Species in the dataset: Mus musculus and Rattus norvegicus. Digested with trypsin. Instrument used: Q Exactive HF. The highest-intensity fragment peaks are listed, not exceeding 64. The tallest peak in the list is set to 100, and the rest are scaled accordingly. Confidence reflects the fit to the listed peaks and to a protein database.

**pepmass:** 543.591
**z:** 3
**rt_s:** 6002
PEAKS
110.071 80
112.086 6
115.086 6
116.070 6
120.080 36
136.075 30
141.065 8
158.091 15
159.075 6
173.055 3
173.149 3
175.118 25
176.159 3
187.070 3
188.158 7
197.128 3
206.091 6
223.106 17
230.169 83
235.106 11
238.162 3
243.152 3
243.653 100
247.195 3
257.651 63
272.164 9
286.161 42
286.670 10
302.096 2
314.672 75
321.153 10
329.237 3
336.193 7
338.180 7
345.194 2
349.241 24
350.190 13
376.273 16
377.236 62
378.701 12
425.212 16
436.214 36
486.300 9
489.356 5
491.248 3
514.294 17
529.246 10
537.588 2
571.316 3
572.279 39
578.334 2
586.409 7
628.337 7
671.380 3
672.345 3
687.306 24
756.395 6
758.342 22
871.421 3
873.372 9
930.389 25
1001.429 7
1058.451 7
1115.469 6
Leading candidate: [+229.1629]-FHGGAGDADFSYR (99%)
Mods: a TMT 6/10/11-plex tag on the N-terminus
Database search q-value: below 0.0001
Protein's organism: Rattus norvegicus
Stretches of unproven order: none
Peak labels: 175.118 is y1 +R, 338.180 is y2 +Y, 425.212 is y3 +S, 572.279 is y4 +F, 687.306 is y5 +D, 758.342 is y6 +A, 873.372 is y7 +D, 930.389 is y8 +G, 1001.429 is y9 +A, 1058.451 is y10 +G, 1115.469 is y11 +G, 377.236 is b1 +[+229.1629]-F, 514.294 is b2 +H, 257.651 is b2²⁺, 571.316 is b3 +G, 286.161 is b3²⁺, 628.337 is b4 +G, 314.672 is b4²⁺, 350.190 is b5²⁺ +A, 756.395 is b6 +G, 378.701 is b6²⁺, 871.421 is b7 +D, 436.214 is b7²⁺, 529.246 is b9²⁺ +AD, 158.091 is y1-NH3, 321.153 is y2-NH3, 349.241 is a1, 486.300 is a2, 537.588 is precursor-H2O³⁺, 159.075 is int DA-CO, 173.055 is int GD, 187.070 is int DA, 235.106 is int FS, 302.096 is int DAD, 110.071 is Imm-H, 112.086 is Imm-R-NH3, 120.080 is Imm-F, 136.075 is Imm-Y, 230.169 is tag ion